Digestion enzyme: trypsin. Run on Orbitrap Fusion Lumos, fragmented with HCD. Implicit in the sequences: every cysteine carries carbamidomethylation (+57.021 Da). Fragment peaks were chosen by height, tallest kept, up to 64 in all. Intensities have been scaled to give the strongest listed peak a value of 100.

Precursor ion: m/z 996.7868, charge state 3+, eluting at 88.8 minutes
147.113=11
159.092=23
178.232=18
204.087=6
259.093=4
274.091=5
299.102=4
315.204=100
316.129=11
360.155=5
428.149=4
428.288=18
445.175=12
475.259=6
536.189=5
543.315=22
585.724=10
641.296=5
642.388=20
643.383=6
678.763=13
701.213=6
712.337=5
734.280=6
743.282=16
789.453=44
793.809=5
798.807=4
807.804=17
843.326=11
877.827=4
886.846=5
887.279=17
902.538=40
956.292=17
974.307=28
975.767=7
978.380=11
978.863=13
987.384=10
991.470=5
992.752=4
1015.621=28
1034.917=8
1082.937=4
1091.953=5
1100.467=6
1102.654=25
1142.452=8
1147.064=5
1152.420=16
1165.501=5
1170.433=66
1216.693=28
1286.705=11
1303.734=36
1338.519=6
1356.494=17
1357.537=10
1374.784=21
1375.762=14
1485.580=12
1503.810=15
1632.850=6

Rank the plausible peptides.
  ENCHCGESPVWEEASNSLLFVDIPAK (0.90)

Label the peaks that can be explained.
147.113 (y1), 315.204 (y3), 428.288 (y4), 543.315 (y5), 642.388 (y6), 789.453 (y7), 902.538 (y8), 1015.621 (y9), 1102.654 (y10), 1216.693 (y11), 1303.734 (y12), 1374.784 (y13), 1503.810 (y14), 1632.850 (y15), 701.213 (b5), 887.279 (b7), 974.307 (b8), 536.189 (b9++), 1170.433 (b10), 585.724 (b10++), 1356.494 (b11), 678.763 (b11++), 1485.580 (b12), 743.282 (b12++), 807.804 (b13++), 843.326 (b14++), 886.846 (b15++), 987.384 (b17++), 1100.467 (b19++), 1286.705 (y12-NH3), 956.292 (b8-H2O), 1152.420 (b10-H2O), 1338.519 (b11-H2O), 734.280 (b12-H2O++), 798.807 (b13-H2O++), 877.827 (b15-H2O++), 978.380 (b17-H2O++), 978.863 (b17-NH3++), 1034.917 (b18-H2O++), 1091.953 (b19-NH3++), 1165.501 (b20-NH3++), 259.093 (internal EE), 316.129 (internal WE), 360.155 (internal ASNS), 445.175 (internal WEE), 475.259 (internal LFVD), 641.296 (internal PVWEE), 712.337 (internal PVWEEA), 159.092 (immonium W)

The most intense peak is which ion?
You are looking at y3 at m/z 315.204, which corresponds to the last 3 residues (PAK), charge 1+.